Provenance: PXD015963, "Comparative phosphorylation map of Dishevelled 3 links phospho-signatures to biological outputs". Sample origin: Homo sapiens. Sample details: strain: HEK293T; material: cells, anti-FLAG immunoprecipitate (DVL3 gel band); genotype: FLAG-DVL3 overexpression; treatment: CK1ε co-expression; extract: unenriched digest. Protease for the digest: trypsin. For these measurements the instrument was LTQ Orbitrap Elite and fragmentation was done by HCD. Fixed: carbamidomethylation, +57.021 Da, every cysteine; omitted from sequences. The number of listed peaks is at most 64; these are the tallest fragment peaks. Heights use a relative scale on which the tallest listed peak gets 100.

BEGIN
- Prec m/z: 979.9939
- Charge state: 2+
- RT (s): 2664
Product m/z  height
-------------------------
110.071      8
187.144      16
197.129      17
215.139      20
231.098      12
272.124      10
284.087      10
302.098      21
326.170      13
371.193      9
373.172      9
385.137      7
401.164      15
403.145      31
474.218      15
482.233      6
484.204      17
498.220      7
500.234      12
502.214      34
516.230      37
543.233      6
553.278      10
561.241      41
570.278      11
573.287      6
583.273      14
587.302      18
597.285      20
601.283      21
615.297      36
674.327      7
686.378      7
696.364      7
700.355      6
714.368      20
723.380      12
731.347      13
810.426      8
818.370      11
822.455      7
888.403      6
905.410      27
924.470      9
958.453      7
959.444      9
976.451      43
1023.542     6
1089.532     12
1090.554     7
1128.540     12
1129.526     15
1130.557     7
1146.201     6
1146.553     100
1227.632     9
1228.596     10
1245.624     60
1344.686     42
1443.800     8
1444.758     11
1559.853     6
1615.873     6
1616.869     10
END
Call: ITEGDVVVGIASSGLHSNGF
Probability: 99%
Formula: C85H135N23O30
Calculated monoisotopic mass: 1957.9745 Da
Precursor mass error: -0.6 ppm
Share of listed intensity explained: 68%
Source protein: Trifunctional purine biosynthetic protein adenosine-3 (GART, P22102)
Position in protein: 605-624
Measured neutral mass: 1957.973 Da
Peptide ends: one end was not made by the enzyme
Peak identities: 110.07 (Imm-H) | 187.14 (a2) | 197.13 (b2-H2O) | 215.14 (b2) | 231.10 (TE internal) | 272.12 (GDV internal) | 284.09 (EGD-H2O internal) | 302.10 (EGD internal) | 326.17 (b3-H2O) | 371.19 (GDVV internal) | 401.16 (EGDV internal) | 403.15 (TEGD internal) | 498.22 (b5-H2O) | 516.23 (b5) | 543.23 (y5-H2O) | 561.24 (y5) | 587.30 (a6) | 597.29 (b6-H2O) | 615.30 (b6) | 674.33 (y6) | 714.37 (b7) | 731.35 (y7) | 905.41 (y9) | 976.45 (y10) | 1089.53 (y11) | 1128.54 (y12-H2O) | 1129.53 (y12-NH3) | 1146.55 (y12) | 1228.60 (y13-NH3) | 1245.62 (y13) | 1344.69 (y14)